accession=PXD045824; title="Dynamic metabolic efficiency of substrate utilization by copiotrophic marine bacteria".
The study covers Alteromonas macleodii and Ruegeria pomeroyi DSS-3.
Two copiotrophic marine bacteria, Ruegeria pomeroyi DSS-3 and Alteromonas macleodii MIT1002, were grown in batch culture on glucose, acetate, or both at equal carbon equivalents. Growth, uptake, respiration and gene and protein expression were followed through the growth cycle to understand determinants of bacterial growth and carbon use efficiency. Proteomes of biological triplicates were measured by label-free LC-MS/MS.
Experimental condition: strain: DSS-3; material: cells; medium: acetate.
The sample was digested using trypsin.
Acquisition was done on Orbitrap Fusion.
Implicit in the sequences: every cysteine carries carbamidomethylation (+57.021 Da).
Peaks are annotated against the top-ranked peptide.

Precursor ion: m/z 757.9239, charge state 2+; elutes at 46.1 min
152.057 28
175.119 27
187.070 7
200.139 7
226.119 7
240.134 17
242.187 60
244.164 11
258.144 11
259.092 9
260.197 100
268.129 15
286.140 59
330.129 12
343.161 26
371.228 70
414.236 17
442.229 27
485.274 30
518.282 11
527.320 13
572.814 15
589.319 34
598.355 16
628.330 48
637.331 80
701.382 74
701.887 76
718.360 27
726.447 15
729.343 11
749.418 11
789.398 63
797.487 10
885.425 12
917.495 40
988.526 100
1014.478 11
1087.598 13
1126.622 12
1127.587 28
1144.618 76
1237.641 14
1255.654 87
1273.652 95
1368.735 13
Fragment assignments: {"260.197": "y2 +IK", "518.282": "y4 +EE", "589.319": "y5 +A", "718.360": "y6 +E", "789.398": "y7 +A", "917.495": "y8 +K", "988.526": "y9 +A", "1087.598": "y10 +V", "1144.618": "y11 +G", "572.814": "y11²⁺", "1273.652": "y12 +E", "637.331": "y12²⁺", "701.382": "y13²⁺ +K", "242.187": "b2 +IK", "371.228": "b3 +E", "527.320": "b5 +GV", "598.355": "b6 +A", "726.447": "b7 +K", "797.487": "b8 +A", "1126.622": "b11 +EAE", "1255.654": "b12 +E", "628.330": "b12²⁺", "1368.735": "b13 +I", "1127.587": "y11-NH3", "1237.641": "b12-H2O", "749.418": "parent-NH3²⁺", "187.070": "internal EG", "200.139": "internal AK", "240.134": "internal KE-H2O", "258.144": "internal KE", "259.092": "internal EE", "268.129": "internal EGV-H2O", "286.140": "internal EGV", "330.129": "internal EAE", "414.236": "internal KEGV", "701.887": "y13²⁺ M+1"}
Ranked matches:
1. IKEGVAKAEAEEIK - confident, 99%
Mods: none
Calculated mass: 1513.8352 Da
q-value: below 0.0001
Source protein: Large ribosomal subunit protein bL12 (rplL, Q5LMQ4)
Position in protein: 99-112
Order not fixed by the main ion series: none